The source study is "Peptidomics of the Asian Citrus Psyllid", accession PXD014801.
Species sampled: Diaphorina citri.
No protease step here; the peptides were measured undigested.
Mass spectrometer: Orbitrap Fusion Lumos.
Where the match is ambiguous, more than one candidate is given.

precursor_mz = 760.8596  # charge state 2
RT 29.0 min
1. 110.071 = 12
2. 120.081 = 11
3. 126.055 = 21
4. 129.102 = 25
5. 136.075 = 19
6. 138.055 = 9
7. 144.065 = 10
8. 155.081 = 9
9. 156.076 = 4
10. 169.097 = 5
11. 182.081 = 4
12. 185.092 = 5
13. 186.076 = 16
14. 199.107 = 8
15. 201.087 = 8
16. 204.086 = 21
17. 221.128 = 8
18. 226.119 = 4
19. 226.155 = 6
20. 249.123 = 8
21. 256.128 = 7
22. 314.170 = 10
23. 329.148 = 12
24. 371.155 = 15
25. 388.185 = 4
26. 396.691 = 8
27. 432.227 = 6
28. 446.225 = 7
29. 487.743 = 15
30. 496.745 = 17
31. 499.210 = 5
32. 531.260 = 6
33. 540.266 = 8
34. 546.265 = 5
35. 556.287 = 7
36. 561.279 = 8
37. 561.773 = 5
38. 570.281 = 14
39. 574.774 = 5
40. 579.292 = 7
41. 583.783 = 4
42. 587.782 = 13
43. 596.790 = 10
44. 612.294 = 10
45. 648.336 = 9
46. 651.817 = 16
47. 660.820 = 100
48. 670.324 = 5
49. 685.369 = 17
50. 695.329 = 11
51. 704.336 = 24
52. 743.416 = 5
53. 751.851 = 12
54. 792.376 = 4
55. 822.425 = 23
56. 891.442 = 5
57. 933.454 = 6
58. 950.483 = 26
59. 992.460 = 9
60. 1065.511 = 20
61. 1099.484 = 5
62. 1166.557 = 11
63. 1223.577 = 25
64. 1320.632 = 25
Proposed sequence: (ac)-ASPGTDQHRVTFY (firm, 99%)
Bonds covered: 12 of 12
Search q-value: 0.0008
Organism: Diaphorina citri
Stretches of unproven order: none
Peaks accounted for:
* 110.07 = immonium H
* 120.08 = immonium F
* 136.08 = immonium Y
* 155.08 = int(PG)
* 182.08 = y1
* 185.09 = int(SP)
* 201.09 = b2
* 221.13 = int(TF-28)
* 249.12 = int(TF)
* 256.13 = int(PGT)
* 329.15 = y2
* 371.16 = int(PGTD)
* 499.21 = int(PGTDQ)
* 546.27 = b10^2
* 574.77 = y9-18^2
* 583.78 = y9^2
* 587.78 = b11-18^2
* 596.79 = b11^2
* 612.29 = y10^2
* 651.82 = y11-18^2
* 660.82 = y11^2
* 670.32 = b12^2
* 685.37 = y5
* 695.33 = y12-18^2
* 704.34 = y12^2
* 751.85 = precursor-18^2
* 822.43 = y6
* 933.45 = y7-17
* 950.48 = y7
* 992.46 = b9
* 1065.51 = y8
* 1166.56 = y9
* 1223.58 = y10
* 1320.63 = y11